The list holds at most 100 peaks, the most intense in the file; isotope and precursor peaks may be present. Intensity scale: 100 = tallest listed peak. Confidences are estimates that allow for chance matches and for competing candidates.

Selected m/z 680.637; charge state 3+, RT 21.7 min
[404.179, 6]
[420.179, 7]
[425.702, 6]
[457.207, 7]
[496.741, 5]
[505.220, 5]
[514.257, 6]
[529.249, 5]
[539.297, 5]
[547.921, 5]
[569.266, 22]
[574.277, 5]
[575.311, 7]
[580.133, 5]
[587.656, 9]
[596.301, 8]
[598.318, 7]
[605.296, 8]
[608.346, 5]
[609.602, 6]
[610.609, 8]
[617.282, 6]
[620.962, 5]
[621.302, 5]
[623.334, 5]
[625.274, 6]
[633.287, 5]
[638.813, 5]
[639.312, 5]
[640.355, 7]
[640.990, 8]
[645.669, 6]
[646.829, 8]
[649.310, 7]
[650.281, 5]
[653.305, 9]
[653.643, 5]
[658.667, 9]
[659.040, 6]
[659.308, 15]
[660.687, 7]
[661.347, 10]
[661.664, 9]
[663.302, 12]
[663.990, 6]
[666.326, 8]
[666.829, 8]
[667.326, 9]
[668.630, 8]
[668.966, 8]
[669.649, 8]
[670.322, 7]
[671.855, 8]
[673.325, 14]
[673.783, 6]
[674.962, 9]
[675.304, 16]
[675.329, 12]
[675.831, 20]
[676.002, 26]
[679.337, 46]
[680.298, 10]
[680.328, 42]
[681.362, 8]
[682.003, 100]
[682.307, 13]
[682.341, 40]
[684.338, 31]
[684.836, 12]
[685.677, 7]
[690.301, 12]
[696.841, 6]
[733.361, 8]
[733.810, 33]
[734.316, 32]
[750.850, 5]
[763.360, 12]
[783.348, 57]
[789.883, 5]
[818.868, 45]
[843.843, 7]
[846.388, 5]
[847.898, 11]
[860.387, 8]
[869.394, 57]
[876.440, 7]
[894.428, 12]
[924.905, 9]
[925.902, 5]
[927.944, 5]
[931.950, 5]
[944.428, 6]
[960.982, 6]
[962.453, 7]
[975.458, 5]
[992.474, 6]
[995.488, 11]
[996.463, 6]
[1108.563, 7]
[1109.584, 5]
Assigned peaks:
763.360 → y6+
876.440 → y7+
690.301 → y12++
733.810 → y13++
783.348 → y14++
818.868 → y15++
869.394 → y16++
404.179 → b4+
574.277 → b6+
860.387 → y16-H2O++
924.905 → y17-NH3++
457.207 → b5-H2O+
674.962 → parent-NH3+++
734.316 → y13++ isotope
Peptide call: SSQTAVSDSGEDIKEDSER (0.90)
PTMs: none | Theoretical neutral mass: 2038.8927 Da | Explained intensity: 25% | Backbone bonds with an ion: 7 of 18 | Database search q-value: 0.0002 | Order taken from the database: S1-Q3, D8-D12, K14-R19

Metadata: The sample comes from Arabidopsis thaliana. Conditions of this sample: extract: IgG bead affinity purification, in-gel tryptic digest. The sample was digested using trypsin. The instrument used was maXis.